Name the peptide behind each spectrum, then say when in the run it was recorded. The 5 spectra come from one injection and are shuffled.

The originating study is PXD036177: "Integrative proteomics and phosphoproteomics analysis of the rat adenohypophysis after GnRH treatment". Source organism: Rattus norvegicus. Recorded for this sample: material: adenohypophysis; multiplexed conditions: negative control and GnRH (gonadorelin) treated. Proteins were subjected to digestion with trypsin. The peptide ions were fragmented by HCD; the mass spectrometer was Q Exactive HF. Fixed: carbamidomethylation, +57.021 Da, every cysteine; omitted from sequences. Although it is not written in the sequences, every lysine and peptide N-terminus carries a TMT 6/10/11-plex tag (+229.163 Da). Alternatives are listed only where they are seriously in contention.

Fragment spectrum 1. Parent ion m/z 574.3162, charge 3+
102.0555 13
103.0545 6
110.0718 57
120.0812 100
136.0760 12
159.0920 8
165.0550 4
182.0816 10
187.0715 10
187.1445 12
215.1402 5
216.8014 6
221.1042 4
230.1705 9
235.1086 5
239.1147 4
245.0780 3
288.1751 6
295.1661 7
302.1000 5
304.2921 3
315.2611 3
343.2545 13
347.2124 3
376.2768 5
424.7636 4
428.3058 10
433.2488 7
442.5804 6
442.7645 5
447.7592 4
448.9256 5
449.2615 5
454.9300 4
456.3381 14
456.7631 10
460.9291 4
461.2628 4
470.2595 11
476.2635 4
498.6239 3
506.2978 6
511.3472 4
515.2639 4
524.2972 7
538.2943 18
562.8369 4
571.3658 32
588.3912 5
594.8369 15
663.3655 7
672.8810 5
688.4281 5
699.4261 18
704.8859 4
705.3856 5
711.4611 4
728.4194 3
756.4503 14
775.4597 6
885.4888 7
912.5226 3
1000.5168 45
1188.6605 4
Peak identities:
* 182.08 = y_1
* 295.17 = y_2
* 428.31 = b_2
* 688.43 = b_4
* 775.46 = b_5
* 912.52 = b_6
* 456.76 = b_6^2+
* 538.29 = b_7^2+
* 1188.66 = b_8
* 594.84 = b_8^2+
* 663.37 = b_9^2+
* 515.26 = y_4-H2O
* 511.35 = b_3-CH4SO
* 711.46 = b_5-CH4SO
* 447.76 = b_6-H2O^2+
* 704.89 = b_10-H2O^2+
* 110.07 = immonium H
* 136.08 = immonium Y
* 230.17 = cleaved tag
* 705.39 = b_10-H2O^2+ iso1
Possible peptides:
1. VVM(ox)LSHYIHTLY (99%)
tR = 46.1 min

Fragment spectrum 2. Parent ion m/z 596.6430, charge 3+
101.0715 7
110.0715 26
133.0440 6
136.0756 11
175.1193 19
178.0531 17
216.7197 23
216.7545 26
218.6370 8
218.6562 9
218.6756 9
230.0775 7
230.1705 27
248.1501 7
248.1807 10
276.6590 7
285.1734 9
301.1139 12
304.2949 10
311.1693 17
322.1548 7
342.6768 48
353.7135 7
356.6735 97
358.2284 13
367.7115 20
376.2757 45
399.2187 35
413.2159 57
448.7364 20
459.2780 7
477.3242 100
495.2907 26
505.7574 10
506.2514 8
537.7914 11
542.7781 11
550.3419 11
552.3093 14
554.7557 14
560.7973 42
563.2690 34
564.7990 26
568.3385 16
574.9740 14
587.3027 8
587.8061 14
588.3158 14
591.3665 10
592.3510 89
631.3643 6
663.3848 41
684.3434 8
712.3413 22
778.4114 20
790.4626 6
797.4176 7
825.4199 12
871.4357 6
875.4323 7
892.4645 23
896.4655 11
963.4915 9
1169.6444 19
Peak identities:
* 376.28 = y_1
* 477.32 = y_2
* 592.35 = y_3
* 663.38 = y_4
* 778.41 = y_5
* 892.46 = y_6
* 963.49 = y_7
* 358.23 = b_1
* 495.29 = b_2
* 248.15 = b_2^2+
* 552.31 = b_3
* 276.66 = b_3^2+
* 712.34 = b_4
* 356.67 = b_4^2+
* 825.42 = b_5
* 413.22 = b_5^2+
* 896.47 = b_6
* 448.74 = b_6^2+
* 505.76 = b_7^2+
* 563.27 = b_8^2+
* 875.43 = y_6-NH3
* 554.76 = b_8-NH3^2+
* 684.34 = a_4
* 230.08 = int. ND
* 301.11 = int. AND
* 101.07 = immonium Q
* 110.07 = immonium H
* 133.04 = immonium C(cam)
* 230.17 = cleaved tag
Possible peptides:
1. QHGCLANDAN(deam)TK (98%)
tR = 13.9 min

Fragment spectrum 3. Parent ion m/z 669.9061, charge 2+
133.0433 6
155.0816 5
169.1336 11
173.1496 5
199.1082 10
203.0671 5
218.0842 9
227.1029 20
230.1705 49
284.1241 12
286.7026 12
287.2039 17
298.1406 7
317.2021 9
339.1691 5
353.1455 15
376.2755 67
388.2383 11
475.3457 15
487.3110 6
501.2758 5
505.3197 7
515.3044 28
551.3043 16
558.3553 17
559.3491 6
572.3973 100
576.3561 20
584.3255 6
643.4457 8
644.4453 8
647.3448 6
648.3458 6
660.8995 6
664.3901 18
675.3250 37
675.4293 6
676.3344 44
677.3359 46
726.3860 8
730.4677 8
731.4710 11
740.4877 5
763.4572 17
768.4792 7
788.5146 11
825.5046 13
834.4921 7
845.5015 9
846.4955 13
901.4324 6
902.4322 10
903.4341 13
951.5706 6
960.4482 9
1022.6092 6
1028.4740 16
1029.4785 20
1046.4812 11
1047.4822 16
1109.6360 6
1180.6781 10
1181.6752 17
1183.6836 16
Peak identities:
* 376.28 = y_1
* 505.32 = y_2
* 576.36 = y_3
* 675.43 = y_4
* 788.51 = y_5
* 951.57 = y_6
* 1022.61 = y_7
* 317.20 = b_1
* 388.24 = b_2
* 551.30 = b_3
* 664.39 = b_4
* 763.46 = b_5
* 834.49 = b_6
* 487.31 = y_2-H2O
* 660.90 = p-H2O^2+
* 230.17 = cleaved tag
Possible peptides:
1. SAYLVAEK (99%)
tR = 32.7 min

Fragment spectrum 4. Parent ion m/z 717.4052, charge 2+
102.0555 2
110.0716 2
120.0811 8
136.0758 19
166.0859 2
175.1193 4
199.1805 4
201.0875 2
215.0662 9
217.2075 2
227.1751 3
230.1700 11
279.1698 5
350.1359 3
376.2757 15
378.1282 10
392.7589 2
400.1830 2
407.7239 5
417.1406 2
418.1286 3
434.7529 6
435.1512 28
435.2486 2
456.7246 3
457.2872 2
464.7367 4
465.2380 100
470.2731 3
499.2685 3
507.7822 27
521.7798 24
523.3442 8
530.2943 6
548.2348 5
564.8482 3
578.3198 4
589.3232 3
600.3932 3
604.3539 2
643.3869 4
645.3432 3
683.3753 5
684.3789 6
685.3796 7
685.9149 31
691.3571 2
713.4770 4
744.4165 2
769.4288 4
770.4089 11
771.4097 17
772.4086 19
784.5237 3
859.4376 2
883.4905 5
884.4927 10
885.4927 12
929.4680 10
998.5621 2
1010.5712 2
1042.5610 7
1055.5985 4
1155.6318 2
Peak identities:
* 166.09 = y_1
* 279.17 = y_2
* 530.29 = b_2
* 643.39 = b_3
* 407.72 = b_5^2+
* 929.47 = b_6
* 465.24 = b_6^2+
* 1042.56 = b_7
* 521.78 = b_7^2+
* 1155.63 = b_8
* 578.32 = b_8^2+
* 456.72 = b_6-NH3^2+
* 400.18 = int. LGND
* 110.07 = immonium H
* 120.08 = immonium F
* 136.08 = immonium Y
* 230.17 = cleaved tag
Possible peptides:
1. YHLGNDIILF (99%)
tR = 50.1 min

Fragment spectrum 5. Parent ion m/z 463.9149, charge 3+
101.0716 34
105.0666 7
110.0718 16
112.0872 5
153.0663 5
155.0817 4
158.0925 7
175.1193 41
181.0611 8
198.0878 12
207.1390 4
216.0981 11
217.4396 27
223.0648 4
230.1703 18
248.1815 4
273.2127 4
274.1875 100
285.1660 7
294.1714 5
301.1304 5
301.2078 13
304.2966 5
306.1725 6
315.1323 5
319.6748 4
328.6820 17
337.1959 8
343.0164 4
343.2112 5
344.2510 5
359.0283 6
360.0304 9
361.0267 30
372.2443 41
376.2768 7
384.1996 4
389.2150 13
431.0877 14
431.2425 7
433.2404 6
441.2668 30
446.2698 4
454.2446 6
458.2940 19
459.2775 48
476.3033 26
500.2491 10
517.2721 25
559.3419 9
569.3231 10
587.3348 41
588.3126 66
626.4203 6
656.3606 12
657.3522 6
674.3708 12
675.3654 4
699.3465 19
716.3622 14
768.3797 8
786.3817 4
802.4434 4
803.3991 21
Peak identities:
* 175.12 = y_1
* 274.19 = y_2
* 389.22 = y_3
* 517.27 = y_4
* 588.31 = y_5
* 716.36 = y_6
* 803.40 = y_7
* 301.21 = b_1
* 372.24 = b_2
* 459.28 = b_3
* 587.33 = b_4
* 674.37 = b_5
* 158.09 = y_1-NH3
* 500.25 = y_4-NH3
* 699.35 = y_6-NH3
* 786.38 = y_7-NH3
* 441.27 = b_3-H2O
* 569.32 = b_4-H2O
* 656.36 = b_5-H2O
* 273.21 = a_1
* 344.25 = a_2
* 559.34 = a_4
* 198.09 = int. SQ-H2O
* 216.10 = int. SQ
* 315.13 = int. AQD
* 101.07 = immonium Q
* 112.09 = immonium R-NH3
* 230.17 = cleaved tag
Possible peptides:
1. AASQSQAQDVR (99%)
tR = 9.1 min